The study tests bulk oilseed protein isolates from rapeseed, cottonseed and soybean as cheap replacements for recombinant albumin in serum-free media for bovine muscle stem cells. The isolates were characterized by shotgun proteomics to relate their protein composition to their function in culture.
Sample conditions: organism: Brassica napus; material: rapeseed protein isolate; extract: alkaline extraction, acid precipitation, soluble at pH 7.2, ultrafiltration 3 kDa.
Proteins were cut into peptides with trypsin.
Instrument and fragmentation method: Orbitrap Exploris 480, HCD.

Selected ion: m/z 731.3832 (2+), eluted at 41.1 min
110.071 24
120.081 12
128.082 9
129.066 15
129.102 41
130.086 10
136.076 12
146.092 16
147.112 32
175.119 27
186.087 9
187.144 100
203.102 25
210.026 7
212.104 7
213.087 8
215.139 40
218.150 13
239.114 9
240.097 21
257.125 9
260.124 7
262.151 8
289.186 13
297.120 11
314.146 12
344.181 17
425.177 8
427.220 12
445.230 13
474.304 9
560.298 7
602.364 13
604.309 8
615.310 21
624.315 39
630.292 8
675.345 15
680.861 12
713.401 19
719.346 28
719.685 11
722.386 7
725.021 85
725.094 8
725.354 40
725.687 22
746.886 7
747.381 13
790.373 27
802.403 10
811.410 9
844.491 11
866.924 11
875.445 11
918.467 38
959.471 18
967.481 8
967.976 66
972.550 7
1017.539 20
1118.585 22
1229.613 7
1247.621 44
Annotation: 187.14 = a2; 1247.62 = y11; 129.10 = y1-H2O; 215.14 = b2; 624.32 = y11++; 918.47 = y8; 147.11 = y1; 790.37 = y7; 1118.59 = y10; 615.31 = y11-H2O++; 1017.54 = y9; 344.18 = b3; 675.35 = y6; 445.23 = b4; 218.15 = y2; 289.19 = y3; 427.22 = b4-H2O; 680.86 = y12++; 130.09 = y1-NH3; 604.31 = y5; 1229.61 = y11-H2O
Candidates, best first:
#1 TIETVKDAWEAAK 99%
Mods: none
Theoretical neutral mass: 1460.7511 Da
Mass error: +0.5 ppm
Cleavages seen: 11 of 12
Neutral mass: 1460.752 Da
Residues whose order the peaks leave open: W9-E10